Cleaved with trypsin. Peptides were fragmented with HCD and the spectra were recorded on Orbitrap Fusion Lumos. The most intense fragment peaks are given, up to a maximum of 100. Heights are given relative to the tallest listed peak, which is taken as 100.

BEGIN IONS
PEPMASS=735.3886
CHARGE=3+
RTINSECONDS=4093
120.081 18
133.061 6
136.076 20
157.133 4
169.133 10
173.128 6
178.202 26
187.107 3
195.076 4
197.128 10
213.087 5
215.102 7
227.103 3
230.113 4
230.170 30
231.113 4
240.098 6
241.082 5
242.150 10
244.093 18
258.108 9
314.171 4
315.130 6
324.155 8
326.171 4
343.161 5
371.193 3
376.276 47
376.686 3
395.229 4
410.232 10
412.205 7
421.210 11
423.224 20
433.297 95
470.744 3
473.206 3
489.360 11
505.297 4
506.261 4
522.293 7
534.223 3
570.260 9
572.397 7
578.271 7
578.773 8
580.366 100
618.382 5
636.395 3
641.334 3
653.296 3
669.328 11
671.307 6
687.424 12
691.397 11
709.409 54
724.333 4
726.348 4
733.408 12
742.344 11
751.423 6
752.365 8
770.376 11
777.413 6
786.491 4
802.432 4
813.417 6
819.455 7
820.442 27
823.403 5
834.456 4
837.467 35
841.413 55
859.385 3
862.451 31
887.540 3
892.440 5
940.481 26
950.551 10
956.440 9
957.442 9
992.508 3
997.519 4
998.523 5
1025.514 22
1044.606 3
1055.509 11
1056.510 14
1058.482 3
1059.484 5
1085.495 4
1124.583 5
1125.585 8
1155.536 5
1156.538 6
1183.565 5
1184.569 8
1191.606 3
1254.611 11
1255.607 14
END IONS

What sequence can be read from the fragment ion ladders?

The 3+ precursor ion, m/z 735.3886, has neutral mass 2203.144 Da.

y ladder as read from the C-terminus, with water plus a proton (19.018) as the base:
y1 376.276: +357.258 = K(+229.16)
y2 489.360: +113.084 = L/I
y3 636.395: +147.035 = M(+15.99)
y4 751.423: +115.028 = D
From: last y ion; to: whole peptide (MH+); difference: 1452.73 = residues not identified by this step

Beginning at a proton (1.007), read the b ions from the N-terminus:
b2 505.297: +504.290 = tentatively F + Q, after taking off the terminal +229.16, order unknown
b3 618.382: +113.085 = L/I
b4 733.408: +115.026 = D
b5 862.451: +129.043 = E
b6 1025.514: +163.063 = Y
b7 1124.583: +99.069 = V

Between the cleavages of b 1124.583 and y 751.423, by the precursor mass: 329.15 = residues not identified by this step

These steps get as far as <504.290>LDEYV<329.15>DM(ox)LK(tmt), leaving the gaps open. Leu and Ile weigh the same, so both are written L.

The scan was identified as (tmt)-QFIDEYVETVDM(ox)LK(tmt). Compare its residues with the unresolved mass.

(tmt)-QF weighs 504.290, for the gap of 504.290.
ETV weighs 329.159, for the gap of 329.15.
Whole peptide: calculated 2203.149 Da, measured 2203.144.

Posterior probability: 99%
Ion assignments: 120.081 [imm. F], 136.076 [imm. Y], 230.170 [intact tag], 376.276 [y1], 489.360 [y2], 505.297 [b2], 572.397 [y3-64], 618.382 [b3], 636.395 [y3], 687.424 [y4-64], 733.408 [b4], 751.423 [y4], 786.491 [y5-64], 834.456 [a5], 862.451 [b5], 887.540 [y6-64], 997.519 [a6], 998.523 [a6 13C], 1025.514 [b6], 1124.583 [b7]